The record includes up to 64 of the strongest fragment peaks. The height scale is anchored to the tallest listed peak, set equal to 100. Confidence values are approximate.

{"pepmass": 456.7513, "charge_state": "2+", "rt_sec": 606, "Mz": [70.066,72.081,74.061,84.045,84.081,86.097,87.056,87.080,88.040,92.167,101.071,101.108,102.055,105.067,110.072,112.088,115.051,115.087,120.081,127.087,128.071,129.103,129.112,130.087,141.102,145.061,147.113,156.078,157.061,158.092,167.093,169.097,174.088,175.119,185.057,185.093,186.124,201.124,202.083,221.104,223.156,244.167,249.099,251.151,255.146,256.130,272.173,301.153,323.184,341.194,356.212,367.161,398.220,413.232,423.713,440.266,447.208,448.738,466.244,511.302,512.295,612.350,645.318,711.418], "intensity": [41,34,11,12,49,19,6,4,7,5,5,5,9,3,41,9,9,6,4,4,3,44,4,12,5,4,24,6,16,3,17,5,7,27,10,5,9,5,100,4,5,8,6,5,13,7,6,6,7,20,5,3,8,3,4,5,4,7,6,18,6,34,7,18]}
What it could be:
1. SNVTAVH[+57.0215]K (highly likely, 90%)
Modified residues: carbamidomethylation on H7 | Chemical formula: C38H65N13O13 | Precursor mass error: +6.1 ppm | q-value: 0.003 | Protein match: Isocitrate dehydrogenase [NAD] subunit alpha, mitochondrial (Idh3a, Q9D6R2)
Fragment matches: y1 at 147.113, y2 at 341.194, y3 at 440.266, y4 at 511.302, y5 at 612.350, y6 at 711.418, y6(2+) at 356.212, y7(2+) at 413.232, b2 at 202.083, b3 at 301.153, y1-H2O at 129.103, y1-NH3 at 130.087, y2-H2O at 323.184, b2-NH3 at 185.057, a2 at 174.088, internal VT at 201.124, internal TAVH[+57.0215] at 466.244, immonium V at 72.081, immonium T at 74.061, immonium K-NH3 at 84.081, immonium N at 87.056, immonium K at 101.108, immonium H at 110.072

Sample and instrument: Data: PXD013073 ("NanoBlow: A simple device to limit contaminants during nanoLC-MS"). The sample derives from Mus musculus. Conditions of this sample: material: brain tryptic digest; dose: 100 ng peptide injected. Digestion was done with trypsin. Peptides were fragmented with HCD and the spectra were recorded on Q Exactive.